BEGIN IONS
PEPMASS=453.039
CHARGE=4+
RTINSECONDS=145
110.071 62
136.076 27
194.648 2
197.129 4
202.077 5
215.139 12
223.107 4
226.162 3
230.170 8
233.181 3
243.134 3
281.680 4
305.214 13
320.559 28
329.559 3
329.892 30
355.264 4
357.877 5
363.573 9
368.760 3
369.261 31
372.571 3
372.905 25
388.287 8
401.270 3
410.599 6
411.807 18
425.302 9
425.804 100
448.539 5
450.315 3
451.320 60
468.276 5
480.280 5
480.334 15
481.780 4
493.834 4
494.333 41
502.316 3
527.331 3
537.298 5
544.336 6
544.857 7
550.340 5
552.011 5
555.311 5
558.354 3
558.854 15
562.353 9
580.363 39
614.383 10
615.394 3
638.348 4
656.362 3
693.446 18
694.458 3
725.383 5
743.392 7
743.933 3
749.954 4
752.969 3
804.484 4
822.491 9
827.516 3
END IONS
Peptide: (tmtpro)-K(tmtpro)IHELEK(tmtpro) (0.85) or (tmtpro)-K(tmtpro)LHELEK(tmtpro) (0.10)
I/L variants: identical fragment masses.
Modifications: a TMTpro tag on the N-terminus, a TMTpro tag on K1 and a TMTpro tag on K7; Elemental formula: C64[13C]21H144N14[15N]6O21; Calculated mass: 1808.1342 Da; Share of listed intensity explained: 66%; Backbone bonds with an ion: 6 of 6; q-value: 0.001; Measured neutral mass: 1808.127 Da; Order not shown by the fragments: none
Annotated peaks (best match): b2++ at 425.804, imm(H) at 110.071, y1 at 451.320, b3++ at 494.333, y2 at 580.363, b1++ at 369.261, b3+++ at 329.892, b4+++ at 372.905, y3 at 693.446, b4++ at 558.854, cleaved tag at 305.214, internal-EL-CO at 215.139, y2-H2O at 562.353, y4 at 822.491, b5+++ at 410.599, parent-H2O++++ at 448.539, b4-NH3++ at 550.340, y5++ at 480.280, y2-H2O++ at 281.680, y4-H2O at 804.484, b5++ at 615.394, internal-EL at 243.134, y1++ at 226.162

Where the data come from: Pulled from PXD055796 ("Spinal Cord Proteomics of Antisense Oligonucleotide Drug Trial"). The sample was obtained from Homo sapiens. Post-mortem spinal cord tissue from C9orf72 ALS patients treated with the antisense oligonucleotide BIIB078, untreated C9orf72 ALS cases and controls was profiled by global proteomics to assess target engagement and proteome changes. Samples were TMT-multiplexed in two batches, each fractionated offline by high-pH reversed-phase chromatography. Cleaved with trypsin. Spectra from Orbitrap Astral, fragmentation method HCD.